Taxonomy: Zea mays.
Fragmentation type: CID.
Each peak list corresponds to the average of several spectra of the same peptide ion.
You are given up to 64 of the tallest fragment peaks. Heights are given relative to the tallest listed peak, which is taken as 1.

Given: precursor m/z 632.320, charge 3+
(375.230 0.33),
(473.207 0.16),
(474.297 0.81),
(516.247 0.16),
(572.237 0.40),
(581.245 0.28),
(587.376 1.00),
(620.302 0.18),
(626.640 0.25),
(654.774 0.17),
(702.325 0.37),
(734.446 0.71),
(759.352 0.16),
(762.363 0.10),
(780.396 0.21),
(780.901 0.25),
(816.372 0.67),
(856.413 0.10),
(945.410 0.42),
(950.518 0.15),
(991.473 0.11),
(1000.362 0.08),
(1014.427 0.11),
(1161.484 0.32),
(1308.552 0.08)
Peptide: RPDFWGGESEFLVLSR (confidence 99%)
Modified residues: none; Molecular formula: C87H127N23O25; Calculated mass: 1893.9373 Da; Backbone bonds with an ion: 9 of 15; Residues whose order the peaks leave open: R1-F4, S9-E10, L14-R16
Annotation: y5+ at 587.376; y4+ at 474.297; y6+ at 734.446; b7+ at 816.372; b8+ at 945.410; b10-H2O++ at 572.237; b5+ at 702.325; y3+ at 375.230; b10+ at 1161.484; b10++ at 581.245; parent-NH3+++ at 626.640; b11++ at 654.774; b6+ at 759.352; b8++ at 473.207; b4+ at 516.247; y8+ at 950.518; b9-H2O+ at 1014.427; b11+ at 1308.552